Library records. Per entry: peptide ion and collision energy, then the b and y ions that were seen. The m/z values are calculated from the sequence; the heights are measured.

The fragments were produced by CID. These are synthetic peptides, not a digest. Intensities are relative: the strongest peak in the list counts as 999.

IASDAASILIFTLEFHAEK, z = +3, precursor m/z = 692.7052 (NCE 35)
272.160 : 7 [b3+]
276.155 : 2 [y2+]
316.164 : 1 [y5++]
347.193 : 9 [y3+]
380.685 : 1 [y6++]
387.187 : 9 [b4+]
458.225 : 11 [b5+]
484.251 : 11 [y4+]
487.751 : 3 [y8++]
529.262 : 2 [b6+]
561.285 : 30 [y9++]
616.294 : 2 [b7+]
617.827 : 8 [y10++]
631.320 : 21 [y5+]
674.369 : 56 [y11++]
760.362 : 18 [y6+]
774.427 : 51 [y13++]
809.946 : 104 [y14++]
842.462 : 3 [b9+]
845.464 : 61 [y15++]
865.462 : 1 [b16++]
873.446 : 18 [y7+]
902.978 : 57 [y16++]
946.494 : 999 [y17++]
955.546 : 3 [b10+]
965.501 : 11 [b18++]
974.494 : 18 [y8+]
982.012 : 198 [y18++]
1102.614 : 1 [b11+]
1121.563 : 10 [y9+]
1203.662 : 1 [b12+]
1234.647 : 3 [y10+]
1347.731 : 6 [y11+]
1460.815 : 1 [y12+]

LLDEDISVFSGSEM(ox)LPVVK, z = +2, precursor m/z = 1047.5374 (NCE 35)
342.202 : 17 [b3+]
345.250 : 4 [y3+]
442.302 : 280 [y4+]
471.245 : 16 [b4+]
488.263 : 1 [y9++]
555.386 : 54 [y5+]
586.272 : 85 [b5+]
605.313 : 3 [y11++]
698.363 : 3 [y13++]
699.356 : 110 [b6+]
702.422 : 60 [y6+]
786.388 : 64 [b7+]
831.464 : 95 [y7+]
876.940 : 7 [y16++]
885.456 : 151 [b8+]
918.496 : 108 [y8+]
934.453 : 20 [y17++]
975.518 : 399 [y9+]
1032.525 : 102 [b9+]
1062.550 : 413 [y10+]
1119.557 : 62 [b10+]
1176.578 : 19 [b11+]
1209.618 : 999 [y11+]
1263.610 : 24 [b12+]
1308.687 : 174 [y12+]
1392.653 : 24 [b13+]
1395.719 : 437 [y13+]
1508.803 : 62 [y14+]
1539.688 : 39 [b14+]
1623.830 : 30 [y15+]
1652.772 : 207 [b15+]
1749.825 : 3 [b16+]
1752.872 : 4 [y16+]
1848.894 : 39 [b17+]
1867.899 : 4 [y17+]
1947.962 : 71 [b18+]

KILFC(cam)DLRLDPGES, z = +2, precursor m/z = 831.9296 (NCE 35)
235.092 : 2 [y2+]
242.186 : 3 [b2+]
292.114 : 6 [y3+]
355.270 : 14 [b3+]
387.193 : 1 [y7++]
389.167 : 402 [y4+]
501.249 : 1 [y9++]
502.339 : 25 [b4+]
504.194 : 17 [y5+]
523.794 : 7 [b8++]
580.336 : 5 [b9++]
581.264 : 1 [y10++]
617.278 : 6 [y6+]
637.850 : 221 [b10++]
654.798 : 3 [y11++]
662.369 : 15 [b5+]
686.376 : 15 [b11++]
711.340 : 4 [y12++]
714.887 : 48 [b12++]
767.882 : 10 [y13++]
773.379 : 67 [y7+]
777.396 : 180 [b6+]
779.408 : 397 [b13++]
886.463 : 198 [y8+]
890.480 : 20 [b7+]
1001.490 : 41 [y9+]
1046.582 : 52 [b8+]
1159.666 : 57 [b9+]
1161.521 : 85 [y10+]
1274.693 : 999 [b10+]
1308.589 : 103 [y11+]
1421.673 : 121 [y12+]
1428.767 : 3 [b12+]
1534.757 : 35 [y13+]

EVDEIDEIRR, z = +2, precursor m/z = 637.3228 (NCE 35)
229.118 : 9 [b2+]
331.220 : 16 [y2+]
344.690 : 49 [y5++]
401.233 : 258 [y6++]
444.304 : 122 [y3+]
465.754 : 999 [y7++]
473.188 : 86 [b4+]
523.267 : 159 [y8++]
550.267 : 18 [b9++]
573.347 : 837 [y4+]
586.272 : 31 [b5+]
688.374 : 67 [y5+]
701.299 : 106 [b6+]
801.458 : 32 [y6+]
830.341 : 20 [b7+]
930.500 : 7 [y7+]
943.425 : 4 [b8+]
1045.527 : 13 [y8+]
1099.527 : 163 [b9+]
1144.596 : 2 [y9+]

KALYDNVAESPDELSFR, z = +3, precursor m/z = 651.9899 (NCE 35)
200.139 : 5 [b2+]
261.655 : 6 [y4++]
296.160 : 9 [b5++]
313.223 : 37 [b3+]
322.187 : 97 [y2+]
326.177 : 5 [y5++]
353.182 : 2 [b6++]
383.690 : 6 [y6++]
402.716 : 106 [b7++]
409.219 : 353 [y3+]
432.217 : 999 [y7++]
438.235 : 220 [b8++]
475.733 : 887 [y8++]
476.287 : 887 [b4+]
502.756 : 240 [b9++]
522.303 : 270 [y4+]
540.254 : 144 [y9++]
546.272 : 734 [b10++]
575.772 : 99 [y10++]
591.314 : 62 [b5+]
594.798 : 39 [b11++]
625.307 : 20 [y11++]
651.346 : 3 [y5+]
652.312 : 5 [b12++]
682.328 : 14 [y12++]
705.357 : 187 [b6+]
716.833 : 157 [b13++]
766.373 : 204 [y6+]
773.375 : 346 [b14++]
804.425 : 535 [b7+]
816.891 : 117 [b15++]
821.373 : 22 [y14++]
863.426 : 954 [y7+]
875.462 : 269 [b8+]
890.425 : 46 [b16++]
913.434 : 47 [y16++]
950.458 : 349 [y8+]
1004.505 : 297 [b9+]
1079.500 : 265 [y9+]
1091.537 : 390 [b10+]
1150.537 : 73 [y10+]
1249.606 : 2 [y11+]
1303.616 : 2 [b12+]

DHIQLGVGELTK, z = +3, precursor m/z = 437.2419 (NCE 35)
127.050 : 4 [b2++]
147.113 : 39 [y1+]
181.126 : 6 [y3++]
247.622 : 28 [b4++]
248.160 : 51 [y2+]
253.093 : 17 [b2+]
274.158 : 87 [y5++]
304.164 : 133 [b5++]
323.692 : 269 [y6++]
332.674 : 405 [b6++]
352.203 : 231 [y7++]
361.245 : 49 [y3+]
366.177 : 36 [b3+]
382.208 : 849 [b7++]
408.745 : 453 [y8++]
410.719 : 92 [b8++]
475.241 : 32 [b9++]
490.287 : 67 [y4+]
494.236 : 178 [b4+]
529.316 : 34 [y10++]
531.783 : 65 [b10++]
547.309 : 999 [y5+]
582.306 : 73 [b11++]
607.320 : 131 [b5+]
646.377 : 273 [y6+]
664.341 : 253 [b6+]
703.398 : 214 [y7+]
763.410 : 46 [b7+]
816.483 : 23 [y8+]
820.431 : 4 [b8+]
949.474 : 9 [b9+]